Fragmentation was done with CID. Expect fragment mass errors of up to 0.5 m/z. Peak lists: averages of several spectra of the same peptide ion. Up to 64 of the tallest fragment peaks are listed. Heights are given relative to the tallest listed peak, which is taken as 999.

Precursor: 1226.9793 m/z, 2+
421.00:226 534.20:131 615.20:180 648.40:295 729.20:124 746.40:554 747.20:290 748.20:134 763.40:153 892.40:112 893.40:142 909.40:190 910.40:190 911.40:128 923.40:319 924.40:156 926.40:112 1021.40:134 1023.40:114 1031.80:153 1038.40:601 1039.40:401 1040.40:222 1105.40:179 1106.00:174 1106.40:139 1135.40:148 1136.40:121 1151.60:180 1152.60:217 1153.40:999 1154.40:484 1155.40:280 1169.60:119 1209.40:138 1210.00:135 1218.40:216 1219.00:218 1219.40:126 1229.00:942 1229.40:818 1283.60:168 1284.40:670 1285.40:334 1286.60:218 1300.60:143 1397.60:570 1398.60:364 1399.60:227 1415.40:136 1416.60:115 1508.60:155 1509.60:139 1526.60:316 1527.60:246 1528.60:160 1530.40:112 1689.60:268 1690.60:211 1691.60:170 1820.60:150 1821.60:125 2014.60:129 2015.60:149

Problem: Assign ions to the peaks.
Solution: 534.20 y4; 615.20 b6-H2O; 648.40 y5; 746.40 b7-H2O or y6-NH3; 763.40 y6; 909.40 b8-H2O; 923.40 y7; 924.40 y7+i; 1021.40 y8-NH3; 1038.40 y8; 1039.40 y8+i; 1105.40 y18^2; 1135.40 y9-H2O; 1153.40 y9; 1154.40 y9+i; 1169.60 b10; 1283.60 b11-NH3; 1284.40 y10; 1285.40 y10+i; 1300.60 b11; 1397.60 y11; 1398.60 y11+i; 1508.60 y12-H2O; 1526.60 y12; 1527.60 y12+i; 1689.60 y13; 1820.60 y14; 1821.60 y14+i

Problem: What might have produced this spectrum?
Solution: ENFGGQMYELMDDC[Carbamidomethyl]DNIMDR
Posterior probability: 99%

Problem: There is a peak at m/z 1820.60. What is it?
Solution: For m/z 1820.60, the assignment is y14: the last 14 residues (MYELMDDCDNIMDR), charge 1+.